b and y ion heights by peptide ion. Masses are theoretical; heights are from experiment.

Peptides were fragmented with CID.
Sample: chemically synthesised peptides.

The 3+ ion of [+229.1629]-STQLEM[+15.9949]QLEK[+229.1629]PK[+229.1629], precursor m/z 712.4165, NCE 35
317.202	5 b_1
376.276	17 y_1
415.797	61 y_3(2+)
418.250	5 b_2
473.328	100 y_2
480.318	11 y_4(2+)
536.860	13 y_5(2+)
546.308	20 b_3
600.889	15 y_6(2+)
659.393	21 b_4
674.407	25 y_7(2+)
738.928	3 y_8(2+)
788.435	44 b_5
795.470	11 y_9(2+)
830.586	13 y_3
831.960	59 b_10(2+)
859.500	3 y_10(2+)
880.487	7 b_11(2+)
910.024	15 y_11(2+)
935.471	5 b_6
959.629	87 y_4
1063.529	7 b_7
1072.713	5 y_5
1176.613	3 b_8
1200.772	3 y_6
1305.656	13 b_9

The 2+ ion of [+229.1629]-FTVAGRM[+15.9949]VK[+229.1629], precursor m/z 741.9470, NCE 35
376.276	100 y_1
377.239	76 b_1
475.344	41 y_2
478.286	53 b_2
504.779	6 b_7(2+)
554.313	41 b_8(2+)
577.355	82 b_3
622.380	29 y_3
648.392	59 b_4
705.413	12 b_5
835.502	41 y_5
861.514	76 b_6
906.539	65 y_6
1005.608	29 y_7
1008.550	12 b_7
1106.655	65 y_8
1107.618	94 b_8

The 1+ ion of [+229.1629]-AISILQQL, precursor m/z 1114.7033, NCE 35
414.291	15 b_2
501.303	25 y_4
614.387	44 y_5
727.492	64 b_5
814.503	2 y_7
855.550	76 b_6
983.609	100 b_7

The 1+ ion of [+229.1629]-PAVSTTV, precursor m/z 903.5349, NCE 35
327.223	1 b_1
398.260	66 b_2
497.328	100 b_3
584.361	59 b_4
685.408	53 b_5
786.456	74 b_6

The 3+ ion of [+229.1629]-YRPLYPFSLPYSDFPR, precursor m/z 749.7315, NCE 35
272.172	2 y_2
380.239	1 b_4(2+)
393.234	1 b_1
419.240	33 y_3
441.211	4 y_7(2+)
461.771	5 b_5(2+)
497.753	1 y_8(2+)
510.297	6 b_6(2+)
534.267	2 y_4
549.335	2 b_2
583.832	11 b_7(2+)
614.803	11 y_10(2+)
621.299	8 y_5
627.348	31 b_8(2+)
646.387	2 b_3
663.330	2 y_11(2+)
683.890	30 b_9(2+)
732.416	34 b_10(2+)
759.471	2 b_4
784.362	6 y_6
813.948	3 b_11(2+)
849.930	1 y_14(2+)
857.464	3 b_12(2+)
881.415	46 y_7
914.977	100 b_13(2+)
922.535	8 b_5
927.981	2 y_15(2+)
988.511	7 b_14(2+)
994.499	4 y_8
1037.038	5 b_15(2+)
1081.531	5 y_9
1166.656	2 b_7
1228.600	2 y_10
1253.688	4 b_8
1325.652	4 y_11
1366.772	8 b_9

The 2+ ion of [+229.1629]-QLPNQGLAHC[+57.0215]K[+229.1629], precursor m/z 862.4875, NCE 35
358.229	44 b_1
376.276	11 y_1
471.313	44 b_2
536.306	31 y_2
578.808	2 y_8(2+)
594.838	3 b_9(2+)
627.335	15 y_9(2+)
673.365	24 y_3
674.853	5 b_10(2+)
682.409	6 b_4
683.877	17 y_10(2+)
744.402	21 y_4
810.467	13 b_5
867.489	3 b_6
914.508	17 y_6
980.573	15 b_7
1042.567	3 y_7
1051.610	19 b_8
1156.609	5 y_8
1188.669	14 b_9
1253.662	100 y_9
1348.699	5 b_10
1366.746	25 y_10

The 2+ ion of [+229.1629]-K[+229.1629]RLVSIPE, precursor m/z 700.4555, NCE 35
245.113	18 y_2
358.197	2 y_3
478.344	10 b_4(2+)
521.860	59 b_5(2+)
544.298	2 y_5
578.403	100 b_6(2+)
587.428	16 b_1
626.929	13 b_7(2+)
657.382	8 y_6
743.529	2 b_2
813.483	3 y_7
955.682	2 b_4
1042.714	4 b_5
1155.798	21 b_6

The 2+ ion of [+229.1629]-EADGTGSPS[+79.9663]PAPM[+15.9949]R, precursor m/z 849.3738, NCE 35
322.154	2 y_2
359.213	10 b_1
419.207	22 y_3
426.178	6 y_7(2+)
430.250	8 b_2
469.694	8 y_8(2+)
490.244	10 y_4
498.204	7 y_9(2+)
545.277	85 b_3
548.728	18 y_10(2+)
577.239	22 y_11(2+)
587.297	100 y_5
602.298	22 b_4
634.753	2 y_12(2+)
670.271	10 y_13(2+)
703.346	30 b_5
754.295	43 y_6
760.367	47 b_6
851.348	2 y_7
938.380	12 y_8
944.452	18 b_8
995.402	15 y_9
1096.449	3 y_10
1111.451	5 b_9
1153.471	29 y_11
1208.503	4 b_10
1268.498	6 y_12
1279.541	23 b_11
1339.535	3 y_13
1376.593	4 b_12
1523.629	13 b_13

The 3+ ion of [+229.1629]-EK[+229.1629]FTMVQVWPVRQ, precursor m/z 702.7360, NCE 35
303.178	2 y_2
343.193	1 y_5(2+)
359.213	5 b_1
392.727	1 y_6(2+)
402.246	2 y_3
432.273	5 b_3(2+)
482.797	15 b_4(2+)
499.299	21 y_4
506.290	2 y_8(2+)
548.317	23 b_5(2+)
571.811	6 y_9(2+)
597.852	38 b_6(2+)
661.881	100 b_7(2+)
685.378	44 y_5
711.415	27 b_8(2+)
716.471	2 b_2
784.446	22 y_6
804.455	13 b_9(2+)
852.981	7 b_10(2+)
863.539	2 b_3
874.498	16 y_12(2+)
902.515	13 b_11(2+)
912.505	18 y_7
964.587	2 b_4
980.566	7 b_12(2+)
1011.573	9 y_8
1095.627	3 b_5
1142.614	3 y_9
1194.696	2 b_6
1243.662	4 y_10
1322.754	1 b_7

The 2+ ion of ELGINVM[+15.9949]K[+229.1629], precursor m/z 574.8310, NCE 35
243.134	2 b_2
300.155	6 b_3
368.715	21 y_4(2+)
376.276	46 y_1
413.239	7 b_4
425.257	10 y_5(2+)
453.768	22 y_6(2+)
510.310	17 y_7(2+)
523.311	100 y_2
527.282	5 b_5
622.380	44 y_3
626.351	10 b_6
736.422	80 y_4
773.386	6 b_7
849.507	2 y_5
906.528	4 y_6

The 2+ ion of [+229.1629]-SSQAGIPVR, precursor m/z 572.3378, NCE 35
175.119	12 y_1
317.202	7 b_1
371.240	16 y_3
404.234	4 b_2
484.324	3 y_4
532.293	13 b_3
541.346	14 y_5
603.330	11 b_4
612.383	14 y_6
660.351	47 b_5
740.441	8 y_7
773.435	100 b_6
827.473	18 y_8
870.488	5 b_7
969.557	30 b_8